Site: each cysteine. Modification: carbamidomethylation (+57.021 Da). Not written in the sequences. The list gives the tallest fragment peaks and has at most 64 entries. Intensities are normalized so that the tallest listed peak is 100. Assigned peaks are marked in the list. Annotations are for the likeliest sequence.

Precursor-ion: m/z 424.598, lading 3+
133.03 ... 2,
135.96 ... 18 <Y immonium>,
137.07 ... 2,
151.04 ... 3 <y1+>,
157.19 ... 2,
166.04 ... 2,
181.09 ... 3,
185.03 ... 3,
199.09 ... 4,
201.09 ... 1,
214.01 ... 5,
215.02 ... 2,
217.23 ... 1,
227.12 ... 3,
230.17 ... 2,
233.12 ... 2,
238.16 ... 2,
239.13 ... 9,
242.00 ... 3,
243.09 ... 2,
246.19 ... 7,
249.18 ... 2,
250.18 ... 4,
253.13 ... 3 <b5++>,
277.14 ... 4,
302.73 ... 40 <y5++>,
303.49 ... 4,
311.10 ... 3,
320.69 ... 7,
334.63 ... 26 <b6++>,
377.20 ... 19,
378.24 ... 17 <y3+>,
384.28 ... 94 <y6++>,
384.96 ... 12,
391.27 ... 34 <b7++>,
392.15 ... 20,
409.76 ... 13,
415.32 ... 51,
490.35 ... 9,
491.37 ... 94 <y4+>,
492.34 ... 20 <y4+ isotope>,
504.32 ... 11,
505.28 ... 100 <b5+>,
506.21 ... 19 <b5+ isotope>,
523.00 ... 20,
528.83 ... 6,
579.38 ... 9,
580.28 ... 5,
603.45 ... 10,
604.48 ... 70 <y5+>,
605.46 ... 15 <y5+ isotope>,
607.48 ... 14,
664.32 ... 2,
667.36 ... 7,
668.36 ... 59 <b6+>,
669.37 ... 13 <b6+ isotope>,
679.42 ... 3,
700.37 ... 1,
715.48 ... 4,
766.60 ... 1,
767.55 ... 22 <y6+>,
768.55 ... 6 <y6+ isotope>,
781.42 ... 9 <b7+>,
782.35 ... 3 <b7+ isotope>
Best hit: K(+4)SDGIYIINLK(+4)
ID confidence: 99%
Other possibilities: none
Elemental formula: C58H90[2H]8N14O17 | Bond coverage: 5 of 10 | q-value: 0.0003 | Residues whose order the peaks leave open: K1-I5, N9-L10

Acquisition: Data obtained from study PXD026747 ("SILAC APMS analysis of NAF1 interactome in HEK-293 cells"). The sample material stems from Homo sapiens. Affinity purification of GFP-tagged H/ACA RNP proteins (NAF1, NHP2, GAR1) from inducible HEK293 cells with SILAC labelling against control cells without the tagged protein. The aim is to map the interactome and the assembly intermediates of box H/ACA RNPs. Sample conditions: strain: Flp-In T-REx 293; material: cells; time: 3 h induction. Enzyme: trypsin. Spectra from LTQ Orbitrap Elite. Fragments were measured at unit resolution, so match them within 0.5 m/z.